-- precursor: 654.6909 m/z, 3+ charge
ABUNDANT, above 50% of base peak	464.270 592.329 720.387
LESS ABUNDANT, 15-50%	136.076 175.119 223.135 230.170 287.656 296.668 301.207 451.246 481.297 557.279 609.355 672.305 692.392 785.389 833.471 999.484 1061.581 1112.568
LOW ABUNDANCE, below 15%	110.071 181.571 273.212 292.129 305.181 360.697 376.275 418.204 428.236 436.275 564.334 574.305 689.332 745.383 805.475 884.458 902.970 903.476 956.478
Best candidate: [TMT6plex]-AYQQILDVLDENRR
Chance of being right: 0.99
Not ruled out: nothing close
Modified residues: a TMT 6/10/11-plex tag on the N-terminus | Calculated mass: 1961.0533 Da | Mass error: -1.3 ppm | Organism: Mus musculus | Precursor neutral mass: 1961.051 Da | Residues whose order the peaks leave open: L6-D7, V8-L9, N12-R13
Fragment annotation: 720.387 b_4 | 592.329 b_3 | 464.270 b_2 | 451.246 y_7++ | 175.119 y_1 | 287.656 y_4++ | 230.170 intact tag | 1061.581 b_7 | 301.207 b_1 | 833.471 b_5 | 672.305 y_5-NH3 | 136.076 immonium Y | 692.392 a_4 | 999.484 y_8-NH3 | 1112.568 y_9-NH3 | 785.389 y_6-NH3 | 223.135 y_3++ | 557.279 y_4-NH3 | 884.458 y_7-NH3 | 273.212 a_1 | 574.305 y_4 | 564.334 a_3 | 292.129 int YQ | 689.332 y_5 | 436.275 a_2 | 805.475 a_5 | 428.236 y_3-NH3

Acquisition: Sample origin: Mus musculus. Recorded for this sample: strain: C57BL/6J background; material: hippocampus; time: postnatal day 20; extract: total proteome (phospho-enrichment flow-through), high-pH reversed-phase fraction; tmt mix: 5 control and 5 Ndr1/2 double knockout hippocampi; fraction: high-pH fraction 4. The sample was digested using trypsin. Tandem mass spectra were obtained on Orbitrap Eclipse by means of HCD fragmentation.